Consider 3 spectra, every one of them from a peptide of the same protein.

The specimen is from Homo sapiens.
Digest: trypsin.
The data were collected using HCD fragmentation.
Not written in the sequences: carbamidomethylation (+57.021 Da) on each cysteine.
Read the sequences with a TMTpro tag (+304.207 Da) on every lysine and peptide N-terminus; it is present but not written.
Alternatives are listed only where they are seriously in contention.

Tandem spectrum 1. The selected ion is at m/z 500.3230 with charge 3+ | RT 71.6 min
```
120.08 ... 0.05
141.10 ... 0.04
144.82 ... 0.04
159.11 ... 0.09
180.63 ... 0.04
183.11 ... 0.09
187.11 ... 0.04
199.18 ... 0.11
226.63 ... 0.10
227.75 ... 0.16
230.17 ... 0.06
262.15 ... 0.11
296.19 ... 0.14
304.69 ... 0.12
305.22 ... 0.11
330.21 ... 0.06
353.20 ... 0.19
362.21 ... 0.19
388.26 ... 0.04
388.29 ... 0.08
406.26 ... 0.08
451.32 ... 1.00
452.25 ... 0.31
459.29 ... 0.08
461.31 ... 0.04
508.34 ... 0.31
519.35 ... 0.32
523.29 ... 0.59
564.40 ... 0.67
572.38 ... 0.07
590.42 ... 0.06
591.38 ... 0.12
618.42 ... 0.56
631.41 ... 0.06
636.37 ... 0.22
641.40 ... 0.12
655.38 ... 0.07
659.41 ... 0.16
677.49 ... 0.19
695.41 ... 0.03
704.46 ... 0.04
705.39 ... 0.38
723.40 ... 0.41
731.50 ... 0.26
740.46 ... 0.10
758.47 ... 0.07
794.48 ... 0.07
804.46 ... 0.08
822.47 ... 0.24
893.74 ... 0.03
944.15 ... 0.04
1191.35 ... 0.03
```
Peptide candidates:
1. M[Oxidation]ALSVLLK (99%)
Fragment assignments: 159.11 [internal SV-CO], 187.11 [internal SV], 305.22 [whole tag], 451.32 [y1], 452.25 [b1], 459.29 [b2-CH4SO], 523.29 [b2], 564.40 [y2], 572.38 [b3-CH4SO], 636.37 [b3], 659.41 [b4-CH4SO], 677.49 [y3], 695.41 [a4], 705.39 [b4-H2O], 723.40 [b4], 758.47 [b5-CH4SO], 794.48 [a5], 804.46 [b5-H2O], 822.47 [b5]

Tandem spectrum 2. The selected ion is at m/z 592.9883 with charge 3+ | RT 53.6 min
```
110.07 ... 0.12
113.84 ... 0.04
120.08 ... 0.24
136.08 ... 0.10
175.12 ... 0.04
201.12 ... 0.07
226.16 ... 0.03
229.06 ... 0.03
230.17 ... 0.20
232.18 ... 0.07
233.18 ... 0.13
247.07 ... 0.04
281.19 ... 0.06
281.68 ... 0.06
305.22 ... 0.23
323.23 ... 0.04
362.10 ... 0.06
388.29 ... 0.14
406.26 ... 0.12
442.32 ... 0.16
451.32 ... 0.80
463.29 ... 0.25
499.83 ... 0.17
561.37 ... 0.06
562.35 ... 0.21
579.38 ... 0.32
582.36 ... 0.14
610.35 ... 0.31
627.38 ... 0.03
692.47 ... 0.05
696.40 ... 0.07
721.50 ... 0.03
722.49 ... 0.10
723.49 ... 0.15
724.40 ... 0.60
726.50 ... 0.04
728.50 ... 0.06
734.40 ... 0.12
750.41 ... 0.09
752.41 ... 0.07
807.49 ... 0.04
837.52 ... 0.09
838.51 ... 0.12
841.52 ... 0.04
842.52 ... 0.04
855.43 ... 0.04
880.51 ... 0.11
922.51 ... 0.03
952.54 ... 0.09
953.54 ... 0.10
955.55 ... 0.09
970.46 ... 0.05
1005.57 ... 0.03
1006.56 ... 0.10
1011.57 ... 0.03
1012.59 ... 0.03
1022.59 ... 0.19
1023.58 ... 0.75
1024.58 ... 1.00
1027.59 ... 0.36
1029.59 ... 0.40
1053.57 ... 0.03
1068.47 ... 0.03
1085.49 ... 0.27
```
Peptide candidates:
1. TGFNMDDLQK (99%)
Fragment assignments: 120.08 [imm F], 226.16 [y1++], 281.68 [y2-NH3++], 305.22 [whole tag], 362.10 [internal MDD], 406.26 [b1], 451.32 [y1], 463.29 [b2], 561.37 [y2-H2O], 562.35 [y2-NH3], 579.38 [y2], 582.36 [a3], 610.35 [b3], 692.47 [y3], 696.40 [a4], 724.40 [b4], 807.49 [y4], 855.43 [b5], 922.51 [y5], 970.46 [b6], 1068.47 [b7-NH3], 1085.49 [b7]

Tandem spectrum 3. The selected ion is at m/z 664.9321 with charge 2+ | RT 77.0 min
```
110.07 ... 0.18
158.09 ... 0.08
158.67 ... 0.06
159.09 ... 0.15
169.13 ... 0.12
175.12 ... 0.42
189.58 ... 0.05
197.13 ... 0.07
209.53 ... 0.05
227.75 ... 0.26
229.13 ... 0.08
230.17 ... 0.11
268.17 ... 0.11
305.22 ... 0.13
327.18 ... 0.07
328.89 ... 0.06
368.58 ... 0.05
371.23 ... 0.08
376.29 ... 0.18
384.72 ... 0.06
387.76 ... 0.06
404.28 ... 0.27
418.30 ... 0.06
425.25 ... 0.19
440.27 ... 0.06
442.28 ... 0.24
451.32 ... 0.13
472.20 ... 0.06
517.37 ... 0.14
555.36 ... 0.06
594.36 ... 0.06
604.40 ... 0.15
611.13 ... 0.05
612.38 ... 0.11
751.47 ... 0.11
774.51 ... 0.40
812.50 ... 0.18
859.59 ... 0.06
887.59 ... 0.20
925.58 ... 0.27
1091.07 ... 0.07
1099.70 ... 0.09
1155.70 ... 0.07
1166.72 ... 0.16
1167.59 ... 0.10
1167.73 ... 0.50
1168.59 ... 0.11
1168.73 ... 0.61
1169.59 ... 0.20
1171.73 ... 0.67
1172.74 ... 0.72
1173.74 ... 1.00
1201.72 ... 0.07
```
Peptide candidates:
1. VLSIGLPVAR (99%)
Fragment assignments: 158.09 [y1-NH3], 175.12 [y1], 229.13 [y2-NH3], 268.17 [internal GLP], 305.22 [whole tag], 371.23 [internal LSIG], 376.29 [a1], 404.28 [b1], 425.25 [y4-NH3], 442.28 [y4], 517.37 [b2], 555.36 [y5], 604.40 [b3], 612.38 [y6], 774.51 [b5], 812.50 [y8], 859.59 [a6], 887.59 [b6], 925.58 [y9]

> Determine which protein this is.
Protein MON2 homolog (MON2, Q7Z3U7).